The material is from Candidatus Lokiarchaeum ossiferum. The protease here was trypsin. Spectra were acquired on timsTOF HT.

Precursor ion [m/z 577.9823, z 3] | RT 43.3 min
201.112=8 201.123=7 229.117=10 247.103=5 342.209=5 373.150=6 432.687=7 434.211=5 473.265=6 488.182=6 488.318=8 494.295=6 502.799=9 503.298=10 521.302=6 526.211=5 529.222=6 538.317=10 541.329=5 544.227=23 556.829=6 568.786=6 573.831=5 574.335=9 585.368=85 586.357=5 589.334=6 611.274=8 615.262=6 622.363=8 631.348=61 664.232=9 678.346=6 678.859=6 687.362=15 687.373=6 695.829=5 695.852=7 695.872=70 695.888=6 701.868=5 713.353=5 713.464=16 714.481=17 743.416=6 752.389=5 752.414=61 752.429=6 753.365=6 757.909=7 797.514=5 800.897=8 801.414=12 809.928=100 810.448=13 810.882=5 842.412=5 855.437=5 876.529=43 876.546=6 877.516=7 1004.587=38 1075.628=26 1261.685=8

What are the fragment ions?
488.318 = y4; 585.368 = y5; 713.464 = y6; 876.529 = y7; 1004.587 = y8; 502.799 = y8 2+; 1075.628 = y9; 538.317 = y9 2+; 573.831 = y10 2+; 1261.685 = y11; 631.348 = y11 2+; 695.872 = y12 2+; 752.414 = y13 2+; 809.928 = y14 2+; 229.117 = b2; 342.209 = b3; 687.362 = y12-NH3 2+; 743.416 = y13-H2O 2+; 801.414 = y14-NH3 2+; 201.123 = a2; 503.298 = y8 2+ iso1

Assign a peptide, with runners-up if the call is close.
IDLEDAAQYKPTVIR - confident

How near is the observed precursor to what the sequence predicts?
The mass error is +2.8 ppm, as the calculated m/z is 577.9807.

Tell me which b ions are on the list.
b2 and b3.

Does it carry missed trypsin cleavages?
Zero.